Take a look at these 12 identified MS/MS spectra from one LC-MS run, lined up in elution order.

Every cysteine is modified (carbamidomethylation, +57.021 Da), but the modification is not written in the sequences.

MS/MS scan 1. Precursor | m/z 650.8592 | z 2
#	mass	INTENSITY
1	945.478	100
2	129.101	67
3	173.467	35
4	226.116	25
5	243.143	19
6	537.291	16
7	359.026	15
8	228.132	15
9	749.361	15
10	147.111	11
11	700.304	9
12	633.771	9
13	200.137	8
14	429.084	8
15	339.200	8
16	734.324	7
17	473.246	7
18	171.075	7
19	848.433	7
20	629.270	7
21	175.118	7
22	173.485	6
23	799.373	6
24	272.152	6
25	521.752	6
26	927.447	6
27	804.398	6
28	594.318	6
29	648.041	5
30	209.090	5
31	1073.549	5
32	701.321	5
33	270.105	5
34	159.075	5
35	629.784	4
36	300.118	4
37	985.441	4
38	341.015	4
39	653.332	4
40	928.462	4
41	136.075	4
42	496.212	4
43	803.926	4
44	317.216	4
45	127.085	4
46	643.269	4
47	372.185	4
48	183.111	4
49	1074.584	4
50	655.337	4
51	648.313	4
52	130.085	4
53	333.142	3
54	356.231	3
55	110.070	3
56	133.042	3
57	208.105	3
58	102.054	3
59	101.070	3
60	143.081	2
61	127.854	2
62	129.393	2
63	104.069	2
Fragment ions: {"imm(E)": 102.054, "y1-18": 129.101, "y1-17": 130.085, "y1": 147.111, "a2": 200.137, "b2": 228.132, "y3": 317.216, "b3-17": 339.200, "y9^2": 473.246, "y10^2": 537.291, "y11^2": 594.318, "int(PVTESD)": 629.270, "y6": 648.313, "y7": 749.361, "y8": 848.433, "y9-17": 928.462, "y9": 945.478}
Best hit: LNKPVTESDAVK
Certainty: 99%
Other candidates: n/a
Monoisotopic mass: 1299.7034 Da | Bonds covered: 8 of 11 | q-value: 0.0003

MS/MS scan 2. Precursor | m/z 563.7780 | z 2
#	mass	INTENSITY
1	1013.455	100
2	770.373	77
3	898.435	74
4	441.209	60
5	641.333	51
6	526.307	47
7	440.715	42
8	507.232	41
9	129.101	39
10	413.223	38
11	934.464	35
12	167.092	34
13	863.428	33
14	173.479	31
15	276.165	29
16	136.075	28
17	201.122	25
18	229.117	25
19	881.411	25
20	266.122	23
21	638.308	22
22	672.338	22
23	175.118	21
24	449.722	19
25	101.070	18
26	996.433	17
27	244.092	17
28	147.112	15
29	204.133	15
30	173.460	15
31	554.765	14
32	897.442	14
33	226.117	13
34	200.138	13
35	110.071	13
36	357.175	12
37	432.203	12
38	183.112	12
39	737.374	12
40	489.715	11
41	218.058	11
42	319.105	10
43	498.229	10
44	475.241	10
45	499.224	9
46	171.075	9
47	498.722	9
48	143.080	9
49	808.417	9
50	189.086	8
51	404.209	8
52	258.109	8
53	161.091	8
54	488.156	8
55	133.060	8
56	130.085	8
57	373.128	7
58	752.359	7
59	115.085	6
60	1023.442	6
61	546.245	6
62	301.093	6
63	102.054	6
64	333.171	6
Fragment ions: {"imm(Q)": 101.070, "imm(E)": 102.054, "imm(H)": 110.071, "y1": 175.118, "a2": 201.122, "b2": 229.117, "int(DQ)": 244.092, "y2": 276.165, "b3": 357.175, "y3": 413.223, "y7-18^2": 440.715, "y7-17^2": 441.209, "y7^2": 449.722, "int(DQED)": 488.156, "y8-18^2": 498.229, "y8-17^2": 498.722, "y8-17^2+i": 499.224, "y8^2": 507.232, "y4": 526.307, "precursor-18^2": 554.765, "y5": 641.333, "y6-18": 752.359, "y6": 770.373, "y7-17": 881.411, "y7": 898.435, "y8-17": 996.433, "y8": 1013.455}
Best hit: IDQEDLHTR
Certainty: 99%
Other candidates: n/a
Monoisotopic mass: 1125.5415 Da | Bonds covered: 8 of 8 | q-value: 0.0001

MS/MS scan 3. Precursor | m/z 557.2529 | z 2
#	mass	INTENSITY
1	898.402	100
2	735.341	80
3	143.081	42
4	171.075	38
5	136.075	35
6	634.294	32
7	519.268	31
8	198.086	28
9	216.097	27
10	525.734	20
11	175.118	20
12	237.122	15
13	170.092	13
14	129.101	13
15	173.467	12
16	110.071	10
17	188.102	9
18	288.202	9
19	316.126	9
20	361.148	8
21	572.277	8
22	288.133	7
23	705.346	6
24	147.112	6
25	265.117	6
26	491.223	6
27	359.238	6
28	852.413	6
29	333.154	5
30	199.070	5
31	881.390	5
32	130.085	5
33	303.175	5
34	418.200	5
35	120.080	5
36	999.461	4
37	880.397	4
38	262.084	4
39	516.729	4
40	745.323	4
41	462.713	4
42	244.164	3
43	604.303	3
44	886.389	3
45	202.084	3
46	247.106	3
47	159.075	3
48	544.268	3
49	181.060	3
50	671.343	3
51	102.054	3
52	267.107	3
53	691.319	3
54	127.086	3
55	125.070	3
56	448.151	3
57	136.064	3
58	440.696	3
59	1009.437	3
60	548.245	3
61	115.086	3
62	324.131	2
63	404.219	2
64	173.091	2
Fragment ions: {"imm(E)": 102.054, "imm(F)": 120.080, "y1": 175.118, "b2-64": 198.086, "b2": 262.084, "y3": 303.175, "y4": 404.219, "y8-17^2": 418.200, "y9-18^2": 491.223, "precursor-18^2": 548.245, "y6": 604.303, "y7": 705.346, "y8": 852.413, "y9": 999.461}
Best hit: NM(+15.99)FTEATGAR
Certainty: 90%
Other candidates: n/a
Monoisotopic mass: 1112.4921 Da | Bonds covered: 7 of 9 | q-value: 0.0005

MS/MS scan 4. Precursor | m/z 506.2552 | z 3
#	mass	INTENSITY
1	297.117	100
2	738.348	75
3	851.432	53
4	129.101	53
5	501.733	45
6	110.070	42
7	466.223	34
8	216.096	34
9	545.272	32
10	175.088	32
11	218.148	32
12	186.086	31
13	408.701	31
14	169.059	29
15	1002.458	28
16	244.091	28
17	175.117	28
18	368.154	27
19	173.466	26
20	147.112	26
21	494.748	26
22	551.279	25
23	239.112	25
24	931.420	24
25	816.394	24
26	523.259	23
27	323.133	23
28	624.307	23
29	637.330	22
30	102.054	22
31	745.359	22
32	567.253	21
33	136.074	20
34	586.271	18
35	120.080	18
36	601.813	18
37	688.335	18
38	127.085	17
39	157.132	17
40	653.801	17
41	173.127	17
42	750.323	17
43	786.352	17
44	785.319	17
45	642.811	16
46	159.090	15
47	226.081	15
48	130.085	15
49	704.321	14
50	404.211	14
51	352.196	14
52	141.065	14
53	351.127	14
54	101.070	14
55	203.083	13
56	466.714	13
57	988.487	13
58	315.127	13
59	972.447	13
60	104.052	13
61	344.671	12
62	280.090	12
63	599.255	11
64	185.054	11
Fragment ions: {"imm(Q)": 101.070, "imm(E)": 102.054, "imm(H)": 110.070, "imm(Y)": 136.074, "y1": 175.117, "a2": 216.096, "b2-18": 226.081, "b2": 244.091, "b3-18": 297.117, "b3": 315.127, "int(ITH)": 352.196, "y8^2": 494.748, "y4": 523.259, "y9^2": 545.272, "y10^2": 601.813, "y5": 624.307, "y11^2": 637.330, "y6": 738.348, "y7": 851.432, "y8": 988.487}
Best hit: NEAITHINTGYQR
Certainty: 99%
Other candidates: n/a
Monoisotopic mass: 1515.7430 Da | Bonds covered: 9 of 12 | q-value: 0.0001

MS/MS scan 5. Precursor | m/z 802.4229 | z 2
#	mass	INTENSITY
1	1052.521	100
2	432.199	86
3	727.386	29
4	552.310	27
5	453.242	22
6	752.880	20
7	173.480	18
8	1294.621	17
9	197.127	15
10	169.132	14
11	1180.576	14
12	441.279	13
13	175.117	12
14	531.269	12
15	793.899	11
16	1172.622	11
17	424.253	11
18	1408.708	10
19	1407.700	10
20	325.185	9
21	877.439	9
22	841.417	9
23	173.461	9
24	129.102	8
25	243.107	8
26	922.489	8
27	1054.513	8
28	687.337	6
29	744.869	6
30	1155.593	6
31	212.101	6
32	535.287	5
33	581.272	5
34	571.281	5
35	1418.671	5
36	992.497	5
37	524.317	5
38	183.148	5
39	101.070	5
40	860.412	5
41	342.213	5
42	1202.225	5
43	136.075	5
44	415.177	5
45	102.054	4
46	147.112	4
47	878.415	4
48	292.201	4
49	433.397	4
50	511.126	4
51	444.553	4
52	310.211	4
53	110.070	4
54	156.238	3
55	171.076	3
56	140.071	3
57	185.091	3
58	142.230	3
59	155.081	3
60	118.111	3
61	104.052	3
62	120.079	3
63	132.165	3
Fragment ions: {"imm(Q)": 101.070, "a2": 169.132, "y1": 175.117, "b2": 197.127, "int(PN)": 212.101, "int(NQ)": 243.107, "b3-18": 292.201, "b3": 310.211, "int(PLN)": 325.185, "y3-17": 415.177, "b4": 424.253, "y3": 432.199, "int(PLNQ)": 453.242, "a5": 524.317, "y4": 531.269, "b5-17": 535.287, "b5": 552.310, "y6": 727.386, "y13^2": 752.880, "precursor-17^2": 793.899, "y7": 841.417, "b8-17": 860.412, "b8": 877.439, "y9": 1052.521, "b11-17": 1155.593, "b11": 1172.622, "y10": 1180.576, "y11": 1294.621, "y12": 1407.700, "y12+i": 1408.708}
Best hit: VPLNQPNNPVVPCR
Certainty: 99%
Other candidates: n/a
Monoisotopic mass: 1602.8300 Da | Bonds covered: 10 of 13 | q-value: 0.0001

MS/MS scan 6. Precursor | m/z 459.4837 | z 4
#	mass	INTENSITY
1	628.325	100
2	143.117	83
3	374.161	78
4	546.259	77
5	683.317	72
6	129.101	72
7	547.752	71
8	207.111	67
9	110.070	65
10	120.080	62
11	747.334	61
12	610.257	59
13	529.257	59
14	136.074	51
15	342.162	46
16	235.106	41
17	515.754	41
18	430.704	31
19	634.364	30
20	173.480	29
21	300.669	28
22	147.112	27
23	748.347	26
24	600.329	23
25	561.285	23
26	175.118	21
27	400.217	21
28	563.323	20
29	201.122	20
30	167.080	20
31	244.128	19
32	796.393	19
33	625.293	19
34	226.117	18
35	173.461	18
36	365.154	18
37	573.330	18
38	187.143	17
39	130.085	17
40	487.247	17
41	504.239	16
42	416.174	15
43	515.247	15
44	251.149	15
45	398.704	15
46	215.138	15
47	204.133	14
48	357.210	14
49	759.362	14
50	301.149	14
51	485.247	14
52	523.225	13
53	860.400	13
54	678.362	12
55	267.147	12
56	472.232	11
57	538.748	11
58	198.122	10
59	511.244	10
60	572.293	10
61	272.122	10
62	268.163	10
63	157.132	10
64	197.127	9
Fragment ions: {"imm(H)": 110.070, "imm(F)": 120.080, "y1": 175.118, "a2": 201.122, "int(GDV)": 272.122, "int(DKG)": 301.149, "y6-64^2": 342.162, "b3": 357.210, "y6-18^2": 365.154, "y6^2": 374.161, "y7-64^2": 398.704, "int(KGDV)": 400.217, "int(DKGD)": 416.174, "y7^2": 430.704, "int(SFIH)": 485.247, "y8^2": 504.239, "b5-18": 511.244, "y9-64^2": 515.754, "y4": 523.225, "b5": 529.257, "y9-18^2": 538.748, "y5-64": 546.259, "y9^2": 547.752, "a6": 600.329, "y5": 610.257, "b6": 628.325, "y6-64": 683.317, "y7": 860.400}
Best hit: LDKGDVISFIHSNSM(+15.99)R
Certainty: 99%
Other candidates: n/a
Monoisotopic mass: 1833.9043 Da | Bonds covered: 10 of 15 | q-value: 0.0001 | Protein: Protein disulfide-isomerase (H4Q32_005533, A0ABQ8N100) | Taxon: Labeo rohita

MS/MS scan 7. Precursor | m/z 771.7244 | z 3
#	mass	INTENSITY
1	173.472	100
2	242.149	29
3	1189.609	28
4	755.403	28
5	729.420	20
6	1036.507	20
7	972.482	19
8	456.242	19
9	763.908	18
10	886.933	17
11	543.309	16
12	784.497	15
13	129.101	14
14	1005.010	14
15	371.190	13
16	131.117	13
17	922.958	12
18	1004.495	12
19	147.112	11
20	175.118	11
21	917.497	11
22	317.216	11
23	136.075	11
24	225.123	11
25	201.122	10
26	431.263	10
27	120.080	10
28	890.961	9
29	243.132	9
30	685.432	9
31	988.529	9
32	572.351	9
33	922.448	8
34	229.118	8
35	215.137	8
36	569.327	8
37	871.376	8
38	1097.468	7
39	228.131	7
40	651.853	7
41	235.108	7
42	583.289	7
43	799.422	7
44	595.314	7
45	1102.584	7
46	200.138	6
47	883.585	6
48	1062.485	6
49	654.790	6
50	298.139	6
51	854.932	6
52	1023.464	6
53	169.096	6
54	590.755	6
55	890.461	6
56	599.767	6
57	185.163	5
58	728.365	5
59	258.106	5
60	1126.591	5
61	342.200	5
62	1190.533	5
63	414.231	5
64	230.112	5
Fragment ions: {"imm(F)": 120.080, "y1-18": 129.101, "y1": 147.112, "b2-17": 225.123, "b2": 242.149, "b3": 371.190, "y5": 543.309, "y8": 799.422, "y16-64^2": 854.932, "y16^2": 886.933, "y17^2": 922.448, "y17^2+i": 922.958, "y19^2": 1036.507}
Best hit: LQEVAPDRVDPFM(+15.99)ANAPAEVK
Certainty: 90%
Other candidates: n/a
Monoisotopic mass: 2312.1471 Da | Bonds covered: 7 of 20 | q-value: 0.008

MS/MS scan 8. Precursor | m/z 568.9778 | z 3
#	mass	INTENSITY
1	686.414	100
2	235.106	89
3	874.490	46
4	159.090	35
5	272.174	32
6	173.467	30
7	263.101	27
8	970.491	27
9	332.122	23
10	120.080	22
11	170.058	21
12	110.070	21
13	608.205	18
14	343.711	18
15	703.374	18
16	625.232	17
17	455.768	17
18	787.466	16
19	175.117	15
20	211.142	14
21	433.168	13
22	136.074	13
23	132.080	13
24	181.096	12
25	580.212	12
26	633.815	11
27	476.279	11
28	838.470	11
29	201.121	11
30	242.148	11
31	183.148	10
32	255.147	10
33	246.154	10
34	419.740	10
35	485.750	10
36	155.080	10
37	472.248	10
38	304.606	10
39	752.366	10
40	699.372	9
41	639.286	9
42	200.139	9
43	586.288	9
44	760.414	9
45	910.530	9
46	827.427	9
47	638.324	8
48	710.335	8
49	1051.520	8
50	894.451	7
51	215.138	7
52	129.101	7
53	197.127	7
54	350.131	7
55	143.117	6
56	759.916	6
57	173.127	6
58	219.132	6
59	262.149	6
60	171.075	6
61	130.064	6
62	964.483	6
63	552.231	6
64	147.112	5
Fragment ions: {"imm(H)": 110.070, "imm(W)": 159.090, "y1": 175.117, "y2": 246.154, "a2": 272.174, "y4": 472.248, "y5": 586.288, "y11-17^2": 638.324, "y6": 699.372, "y12^2": 703.374, "y13^2": 759.916, "y13^2+i": 760.414, "y7": 827.427, "y8": 964.483, "y9": 1051.520}
Best hit: WILQLSHQLNPEAR
Certainty: 99%
Other candidates: n/a
Monoisotopic mass: 1703.9107 Da | Bonds covered: 10 of 13 | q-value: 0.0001

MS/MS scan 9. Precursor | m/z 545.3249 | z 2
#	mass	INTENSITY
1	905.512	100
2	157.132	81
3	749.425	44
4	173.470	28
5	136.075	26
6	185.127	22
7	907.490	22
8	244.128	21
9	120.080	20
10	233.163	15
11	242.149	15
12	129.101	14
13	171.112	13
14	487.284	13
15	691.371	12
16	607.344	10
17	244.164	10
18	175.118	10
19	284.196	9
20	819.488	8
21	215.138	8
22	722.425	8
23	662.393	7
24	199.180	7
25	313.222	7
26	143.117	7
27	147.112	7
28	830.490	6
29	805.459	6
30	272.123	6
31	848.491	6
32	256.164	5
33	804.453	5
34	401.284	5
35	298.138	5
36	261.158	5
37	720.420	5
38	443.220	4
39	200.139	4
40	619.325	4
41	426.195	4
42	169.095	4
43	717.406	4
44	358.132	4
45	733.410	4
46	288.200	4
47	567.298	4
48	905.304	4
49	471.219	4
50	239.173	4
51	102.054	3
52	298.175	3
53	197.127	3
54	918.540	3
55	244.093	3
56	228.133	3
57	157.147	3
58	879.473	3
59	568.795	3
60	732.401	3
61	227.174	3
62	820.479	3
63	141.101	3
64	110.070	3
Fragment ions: {"imm(F)": 120.080, "int(IG-28)": 143.117, "a2": 157.132, "int(IG)": 171.112, "y1": 175.118, "b2": 185.127, "int(LI-28)": 199.180, "int(LI)": 227.174, "int(FL-28)": 233.163, "b3": 242.149, "int(GVS)": 244.128, "int(FL)": 261.158, "y2": 288.200, "y3": 401.284, "y5": 662.393, "y6-17": 732.401, "y6": 749.425, "y7": 848.491, "y8": 905.512}
Best hit: AIGVSNFLIR
Certainty: 99%
Other candidates: n/a
Monoisotopic mass: 1088.6342 Da | Bonds covered: 7 of 9 | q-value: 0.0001
Likely interfering peptide: GGENIYPAEIEQFLHTHPK (4+, m/z 545.78): y1 147.112, y2 244.164, b4 358.132, b5 471.219, y5 619.325, y7 879.473

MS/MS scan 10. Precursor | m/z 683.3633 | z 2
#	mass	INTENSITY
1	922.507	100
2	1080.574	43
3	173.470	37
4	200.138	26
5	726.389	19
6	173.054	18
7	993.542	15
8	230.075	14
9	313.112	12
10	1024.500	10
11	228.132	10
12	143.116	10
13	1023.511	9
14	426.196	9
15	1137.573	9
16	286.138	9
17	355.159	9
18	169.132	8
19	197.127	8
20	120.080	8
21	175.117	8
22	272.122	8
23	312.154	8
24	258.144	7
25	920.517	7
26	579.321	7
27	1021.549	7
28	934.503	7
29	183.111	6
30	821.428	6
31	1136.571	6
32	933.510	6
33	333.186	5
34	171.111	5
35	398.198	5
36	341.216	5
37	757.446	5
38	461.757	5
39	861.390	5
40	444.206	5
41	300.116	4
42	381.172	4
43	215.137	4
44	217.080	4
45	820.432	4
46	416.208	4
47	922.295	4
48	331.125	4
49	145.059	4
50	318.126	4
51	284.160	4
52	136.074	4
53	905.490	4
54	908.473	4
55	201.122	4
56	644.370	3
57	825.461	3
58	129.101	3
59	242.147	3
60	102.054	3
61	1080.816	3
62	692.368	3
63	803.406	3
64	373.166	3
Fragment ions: {"imm(F)": 120.080, "int(GI-28)": 143.116, "a2": 145.059, "int(PV-28)": 169.132, "int(GI)": 171.111, "b2": 173.054, "y1": 175.117, "int(IS-18)": 183.111, "int(PV)": 197.127, "int(IS)": 201.122, "a3": 258.144, "b3": 286.138, "y3": 333.186, "b4-18": 355.159, "b4": 373.166, "a5": 416.208, "b5-18": 426.196, "b5": 444.206, "y8^2": 461.757, "y5": 579.321, "y6": 726.389, "y7": 825.461, "y8-17": 905.490, "y8": 922.507, "y9": 993.542, "y10": 1080.574}
Best hit: DGISAPVFFVASR
Certainty: 99%
Other candidates: n/a
Monoisotopic mass: 1364.7089 Da | Bonds covered: 9 of 12 | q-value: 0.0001

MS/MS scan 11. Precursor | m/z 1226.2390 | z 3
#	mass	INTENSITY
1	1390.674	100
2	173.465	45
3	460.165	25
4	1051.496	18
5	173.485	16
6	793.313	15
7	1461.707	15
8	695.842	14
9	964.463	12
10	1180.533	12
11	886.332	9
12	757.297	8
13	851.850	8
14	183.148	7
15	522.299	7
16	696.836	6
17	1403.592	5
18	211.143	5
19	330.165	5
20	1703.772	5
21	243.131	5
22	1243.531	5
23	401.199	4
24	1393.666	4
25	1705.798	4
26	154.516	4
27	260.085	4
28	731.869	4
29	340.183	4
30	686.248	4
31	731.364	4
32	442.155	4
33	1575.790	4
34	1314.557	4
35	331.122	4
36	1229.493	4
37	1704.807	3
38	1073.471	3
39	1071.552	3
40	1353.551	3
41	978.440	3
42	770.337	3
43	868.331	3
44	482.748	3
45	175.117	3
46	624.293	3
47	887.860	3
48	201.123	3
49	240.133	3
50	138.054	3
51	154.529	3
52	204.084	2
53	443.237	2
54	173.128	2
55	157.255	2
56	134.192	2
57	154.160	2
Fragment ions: {"int(SI-28)": 173.128, "y1": 175.117, "int(PI-28)": 183.148, "int(SI)": 201.123, "int(PI)": 211.143, "int(IE)": 243.131, "b3": 260.085, "int(SIE)": 330.165, "b4": 331.122, "int(PIE)": 340.183, "int(ASIE)": 401.199, "b5-18": 442.155, "b5": 460.165, "y4": 522.299, "b7": 686.248, "y12^2": 695.842, "y13^2": 731.364, "y13^2+i": 731.869, "b8": 757.297, "b9-18": 868.331, "b9": 886.332, "y8": 964.463, "y9": 1051.496, "y10": 1180.533, "b13": 1229.493, "y12": 1390.674, "y13": 1461.707}
Best hit: SGDAEPEAEGSAQSESAVASIELAPIESPTEDLSFR
Certainty: 90%
Other candidates: n/a
Monoisotopic mass: 3675.6912 Da | Bonds covered: 14 of 35 | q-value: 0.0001 | Protein: Serum deprivation-response-like protein (ROHU_015593, A0A498NNQ1) | Taxon: Labeo rohita

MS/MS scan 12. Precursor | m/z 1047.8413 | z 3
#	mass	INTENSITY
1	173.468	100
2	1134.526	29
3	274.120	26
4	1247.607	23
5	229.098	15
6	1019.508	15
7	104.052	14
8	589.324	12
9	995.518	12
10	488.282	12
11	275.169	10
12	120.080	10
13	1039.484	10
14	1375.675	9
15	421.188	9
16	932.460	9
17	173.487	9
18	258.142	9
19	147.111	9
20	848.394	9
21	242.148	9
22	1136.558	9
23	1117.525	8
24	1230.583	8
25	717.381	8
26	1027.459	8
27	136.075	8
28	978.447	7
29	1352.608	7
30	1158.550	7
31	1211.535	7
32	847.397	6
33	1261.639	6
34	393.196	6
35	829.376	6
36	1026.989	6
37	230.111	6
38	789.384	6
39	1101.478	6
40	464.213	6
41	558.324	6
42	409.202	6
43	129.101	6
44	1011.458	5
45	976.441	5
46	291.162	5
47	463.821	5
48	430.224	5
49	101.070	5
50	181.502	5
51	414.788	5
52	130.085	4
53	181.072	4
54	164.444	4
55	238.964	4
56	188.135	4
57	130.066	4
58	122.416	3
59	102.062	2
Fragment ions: {"imm(Q)": 101.070, "imm(M)": 104.052, "imm(F)": 120.080, "y1-18": 129.101, "y1-17": 130.085, "y1": 147.111, "int(TQ)": 230.111, "int(QI)": 242.148, "y2-17": 258.142, "b3": 274.120, "y2": 275.169, "b4": 421.188, "int(LSTQ)": 430.224, "y4": 488.282, "y5": 589.324, "y6": 717.381, "b8-18": 829.376, "b8": 847.397, "y8": 932.460, "b9": 978.447, "y9": 1019.508, "y10-17": 1117.525, "y10": 1134.526, "y11-17": 1230.583, "y11": 1247.607, "y12": 1375.675}
Best hit: AAMFPETVMEGTSILSTQIDSSQQTNVQK
Certainty: 99%
Other candidates: n/a
Monoisotopic mass: 3140.5006 Da | Bonds covered: 14 of 28 | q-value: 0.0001

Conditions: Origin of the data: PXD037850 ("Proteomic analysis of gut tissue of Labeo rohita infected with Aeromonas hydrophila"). Taxon: Labeo rohita. Sample conditions: material: intestine tissue; treatment: vehicle (PBS injection); time: 48 hours post infection. The enzyme used for digestion was trypsin. Spectra were acquired by HCD fragmentation; the instrument was Orbitrap Fusion.